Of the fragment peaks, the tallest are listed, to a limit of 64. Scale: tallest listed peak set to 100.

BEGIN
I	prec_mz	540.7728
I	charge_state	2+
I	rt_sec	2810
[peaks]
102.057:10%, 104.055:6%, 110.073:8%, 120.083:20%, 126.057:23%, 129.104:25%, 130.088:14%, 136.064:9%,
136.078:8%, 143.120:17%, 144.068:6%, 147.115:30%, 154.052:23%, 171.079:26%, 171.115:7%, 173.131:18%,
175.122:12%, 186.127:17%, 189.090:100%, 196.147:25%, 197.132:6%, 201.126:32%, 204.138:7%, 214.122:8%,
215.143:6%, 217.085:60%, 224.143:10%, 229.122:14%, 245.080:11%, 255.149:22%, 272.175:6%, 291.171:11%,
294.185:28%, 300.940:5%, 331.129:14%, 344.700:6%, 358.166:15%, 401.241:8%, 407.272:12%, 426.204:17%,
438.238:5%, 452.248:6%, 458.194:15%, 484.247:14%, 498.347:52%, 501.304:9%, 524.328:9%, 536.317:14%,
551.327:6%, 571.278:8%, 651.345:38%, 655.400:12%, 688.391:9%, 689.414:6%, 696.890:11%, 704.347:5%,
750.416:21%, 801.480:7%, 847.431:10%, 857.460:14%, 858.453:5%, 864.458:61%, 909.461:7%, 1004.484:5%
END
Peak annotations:
147.115 y1
294.185 y2
407.272 y3
536.317 y4
651.345 y5
750.416 y6
864.458 y7
217.085 b2
331.129 b3
129.104 y1-H2O
130.088 y1-NH3
847.431 y7-NH3
189.090 a2
186.127 NV-CO internal
214.122 NV internal
245.080 DE internal
358.166 DEL internal
458.194 ENVD internal
102.057 immonium E
120.083 immonium F
Match: SENVDELFK (99%)
Formula: C47H73N11O18 | Monoisotopic mass: 1079.5135 Da | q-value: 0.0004 | Species: Brochothrix thermosphacta

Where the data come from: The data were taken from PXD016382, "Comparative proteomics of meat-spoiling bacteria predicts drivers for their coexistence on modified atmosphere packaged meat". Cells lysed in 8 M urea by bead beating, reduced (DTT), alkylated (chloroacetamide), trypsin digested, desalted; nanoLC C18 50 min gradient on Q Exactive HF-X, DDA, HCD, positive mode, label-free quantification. Sample details: material: bacterial cells; medium: meat simulation medium; time: exponential growth phase. Proteins were proteolysed with trypsin. Precursors were fragmented using HCD; instrument: Q Exactive HF-X.